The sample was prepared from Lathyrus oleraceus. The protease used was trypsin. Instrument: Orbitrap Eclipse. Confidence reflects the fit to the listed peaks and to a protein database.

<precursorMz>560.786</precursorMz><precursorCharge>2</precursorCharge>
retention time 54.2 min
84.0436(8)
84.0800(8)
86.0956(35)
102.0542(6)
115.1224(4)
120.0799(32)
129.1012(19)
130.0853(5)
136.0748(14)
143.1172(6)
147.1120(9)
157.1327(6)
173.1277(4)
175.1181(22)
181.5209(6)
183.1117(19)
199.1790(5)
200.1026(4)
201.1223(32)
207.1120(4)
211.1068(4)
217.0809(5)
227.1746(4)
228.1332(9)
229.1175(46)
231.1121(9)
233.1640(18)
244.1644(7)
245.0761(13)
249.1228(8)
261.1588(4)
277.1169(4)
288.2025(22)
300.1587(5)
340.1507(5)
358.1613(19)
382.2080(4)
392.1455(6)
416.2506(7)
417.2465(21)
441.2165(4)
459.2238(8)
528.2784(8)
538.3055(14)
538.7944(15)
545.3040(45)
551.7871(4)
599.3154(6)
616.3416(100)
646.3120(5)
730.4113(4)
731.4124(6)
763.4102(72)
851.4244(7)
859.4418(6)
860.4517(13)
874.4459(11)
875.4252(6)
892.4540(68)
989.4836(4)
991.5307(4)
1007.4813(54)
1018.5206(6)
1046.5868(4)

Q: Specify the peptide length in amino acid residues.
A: Length: 9 residues.

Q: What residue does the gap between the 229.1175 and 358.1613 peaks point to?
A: The spacing comes out at 129.0438. That corresponds to glutamate (E), residue mass 129.0426.

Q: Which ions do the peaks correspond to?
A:
mz,ion
175.1181,y1 +R
288.2025,y2 +L
417.2465,y3 +E
545.3040,y4 +Q
616.3416,y5 +A
763.4102,y6 +F
382.2080,y6²⁺
892.4540,y7 +E
1007.4813,y8 +N(+0.98)
229.1175,b2 +LN(+0.98)
358.1613,b3 +E
528.2784,y4-NH3
599.3154,y5-NH3
300.1587,y5-NH3²⁺
874.4459,y7-H2O
875.4252,y7-NH3
211.1068,b2-H2O
340.1507,b3-H2O
201.1223,a2
200.1026,AQ internal
217.0809,N(+0.98)E-CO internal
245.0761,N(+0.98)E internal
249.1228,EF-CO internal
277.1169,EF internal
392.1455,N(+0.98)EF internal
84.0436,Imm-E-H2O
86.0956,Imm-L/I
102.0542,Imm-E
120.0799,Imm-F

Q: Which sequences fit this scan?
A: LN(+0.98)EFAQELR
How sure: 99%

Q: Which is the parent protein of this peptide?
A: Protein NLRC3 (KIW84_023345, A0A9D4YDX6, Pisum sativum), residues 166 to 174.

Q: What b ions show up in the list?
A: b2 and b3.

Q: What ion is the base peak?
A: Peak m/z 616.3416 -> y5: the last 5 residues (AQELR), charge 1+.